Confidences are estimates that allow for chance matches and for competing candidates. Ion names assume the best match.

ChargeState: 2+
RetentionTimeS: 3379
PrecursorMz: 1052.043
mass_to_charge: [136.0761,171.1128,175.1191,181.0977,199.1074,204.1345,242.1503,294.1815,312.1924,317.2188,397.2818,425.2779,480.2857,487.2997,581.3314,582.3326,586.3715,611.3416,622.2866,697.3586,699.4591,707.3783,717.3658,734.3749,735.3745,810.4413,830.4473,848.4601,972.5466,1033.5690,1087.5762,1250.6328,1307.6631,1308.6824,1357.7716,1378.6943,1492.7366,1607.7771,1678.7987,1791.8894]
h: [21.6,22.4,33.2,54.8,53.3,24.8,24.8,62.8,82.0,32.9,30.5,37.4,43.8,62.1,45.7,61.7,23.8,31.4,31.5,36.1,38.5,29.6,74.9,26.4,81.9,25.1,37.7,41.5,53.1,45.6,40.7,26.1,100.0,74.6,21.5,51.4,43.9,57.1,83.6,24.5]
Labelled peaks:
| m/z | ion |
|---|---|
| 175.1191 | y1 +R |
| 487.2997 | y4 +AQL |
| 586.3715 | y5 +V |
| 699.4591 | y6 +L |
| 972.5466 | y9 +SAD |
| 1087.5762 | y10 +D |
| 1250.6328 | y11 +Y |
| 1307.6631 | y12 +G |
| 1378.6943 | y13 +A |
| 1492.7366 | y14 +N |
| 1607.7771 | y15 +D |
| 1678.7987 | y16 +A |
| 1791.8894 | y17 +I |
| 199.1074 | b2 +PT |
| 312.1924 | b3 +I |
| 425.2779 | b4 +I |
| 611.3416 | b6 +AD |
| 181.0977 | b2-H2O |
| 294.1815 | b3-H2O |
| 707.3783 | b7-H2O |
| 171.1128 | a2 |
| 397.2818 | a4 |
| 242.1503 | internal QL |
| 136.0761 | imm Y |
ID: PTIIADNAGYDSADLVAQLR
Probability correct: 99%
Also possible: n/a
Cleavages seen: 14 of 19
Protein match: T-complex protein 1 subunit beta (CCT2, P78371)
Species: Homo sapiens
Precursor neutral mass: 2102.071 Da
Residues the ladder does not order: P1-T2, S12-D14, A17-L19

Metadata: Species of origin: Homo sapiens. Acquired with HCD fragmentation.